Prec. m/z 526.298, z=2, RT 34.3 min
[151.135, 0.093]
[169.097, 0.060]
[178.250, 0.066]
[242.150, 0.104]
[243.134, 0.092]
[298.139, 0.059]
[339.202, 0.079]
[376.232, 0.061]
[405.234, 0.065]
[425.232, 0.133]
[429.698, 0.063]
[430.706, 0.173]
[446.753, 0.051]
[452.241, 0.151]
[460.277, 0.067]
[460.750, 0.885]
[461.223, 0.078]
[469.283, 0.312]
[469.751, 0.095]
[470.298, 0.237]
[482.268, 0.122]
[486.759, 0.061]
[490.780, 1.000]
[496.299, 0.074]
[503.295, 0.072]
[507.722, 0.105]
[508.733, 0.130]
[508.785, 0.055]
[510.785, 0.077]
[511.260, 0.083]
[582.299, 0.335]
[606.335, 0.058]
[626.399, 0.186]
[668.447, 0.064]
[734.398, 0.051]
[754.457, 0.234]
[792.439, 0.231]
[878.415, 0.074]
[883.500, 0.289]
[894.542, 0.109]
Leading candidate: APEQRPLQL
Confidence in the match: high, 99%
Modified residues: none | Molecular formula: C46H78N14O14 | Calculated monoisotopic mass: 1050.5822 Da | Explained intensity: 65% | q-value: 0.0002 | Source protein: Apolipoprotein B receptor (APOBR, Q0VD83) | Species: Homo sapiens | Neutral mass: 1050.581 Da | Residues the ladder does not order: P6-L7
Peak annotations:
| m/z | ion |
|---|---|
| 169.097 | b2 |
| 242.150 | y2-H2O |
| 243.134 | y2-NH3 |
| 298.139 | b3 |
| 339.202 | int. PLQ |
| 452.241 | b8-NH3^2 |
| 460.750 | b8^2 |
| 470.298 | y4 |
| 482.268 | y8-NH3^2 |
| 490.780 | y8^2 |
| 511.260 | int. PEQR |
| 582.299 | b5 |
| 626.399 | y5 |
| 754.457 | y6 |
| 792.439 | b7 |
| 883.500 | y7 |

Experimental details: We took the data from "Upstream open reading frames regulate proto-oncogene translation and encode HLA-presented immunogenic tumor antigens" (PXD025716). Derived from Homo sapiens. Experimental condition: material: CD34-enriched hematopoietic progenitor cells from mobilized blood; clinical group: benign (no hematological malignancy); extract: HLA class I peptides (W6/32 immunoaffinity); method: nano-LC-MS/MS, Orbitrap Fusion Lumos, CID, positive. No protease step here; the peptides were measured undigested. Fragmentation by CID.